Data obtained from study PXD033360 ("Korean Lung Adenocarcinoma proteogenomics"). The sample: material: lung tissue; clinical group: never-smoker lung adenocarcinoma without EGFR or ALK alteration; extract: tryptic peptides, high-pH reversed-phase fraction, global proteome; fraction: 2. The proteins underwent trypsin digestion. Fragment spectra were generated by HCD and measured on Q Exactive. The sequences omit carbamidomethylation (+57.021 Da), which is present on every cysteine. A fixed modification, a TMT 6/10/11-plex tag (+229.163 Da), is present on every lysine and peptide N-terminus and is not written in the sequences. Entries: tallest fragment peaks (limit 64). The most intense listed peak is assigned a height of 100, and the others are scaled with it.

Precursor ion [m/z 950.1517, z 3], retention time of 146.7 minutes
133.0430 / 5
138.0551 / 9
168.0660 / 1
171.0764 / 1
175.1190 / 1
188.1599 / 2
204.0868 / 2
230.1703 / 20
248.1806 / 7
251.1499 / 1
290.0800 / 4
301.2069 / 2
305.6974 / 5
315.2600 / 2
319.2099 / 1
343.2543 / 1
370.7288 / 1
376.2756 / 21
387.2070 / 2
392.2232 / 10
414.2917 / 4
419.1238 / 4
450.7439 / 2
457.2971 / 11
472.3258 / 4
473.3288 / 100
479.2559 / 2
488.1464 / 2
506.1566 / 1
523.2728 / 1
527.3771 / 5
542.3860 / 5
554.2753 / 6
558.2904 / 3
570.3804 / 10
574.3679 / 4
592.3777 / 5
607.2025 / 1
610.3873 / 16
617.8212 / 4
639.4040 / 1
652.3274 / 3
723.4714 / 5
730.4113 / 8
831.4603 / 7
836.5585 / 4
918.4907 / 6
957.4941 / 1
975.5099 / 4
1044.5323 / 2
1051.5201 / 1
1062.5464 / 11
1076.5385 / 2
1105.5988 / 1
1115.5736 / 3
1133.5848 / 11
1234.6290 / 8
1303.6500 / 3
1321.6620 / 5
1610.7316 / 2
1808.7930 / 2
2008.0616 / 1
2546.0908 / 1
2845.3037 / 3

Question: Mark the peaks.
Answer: y2 (473.3288); y1 (376.2756); cleaved tag (230.1703); y3 (610.3873); b2 (457.2971); b9 (1133.5848); b8 (1062.5464); b3 (570.3804); b4 (730.4113); b10 (1234.6290); b5 (831.4603); b6 (918.4907); y3++ (305.6974); y4 (723.4714); b11 (1321.6620); C(cam) immonium (133.0430); a3 (542.3860); y3-H2O (592.3777); b7 (975.5099); int. CE (290.0800); y5 (836.5585); int. CEE (419.1238); b9-H2O (1115.5736); b11-H2O (1303.6500); b8-H2O (1044.5323); a1 (315.2600); b13 (1610.7316); int. CLL (387.2070); b1 (343.2543); int. SCEE (506.1566); b7-H2O (957.4941); int. IH (251.1499)

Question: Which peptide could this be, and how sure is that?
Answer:
1) LNICTSGSATSCEECLLIHPK (0.99)

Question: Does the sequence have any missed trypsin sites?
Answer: It has none.

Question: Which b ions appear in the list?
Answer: b1, b2, b3, b4, b5, b6, b7, b8, b9, b10, b11 and b13.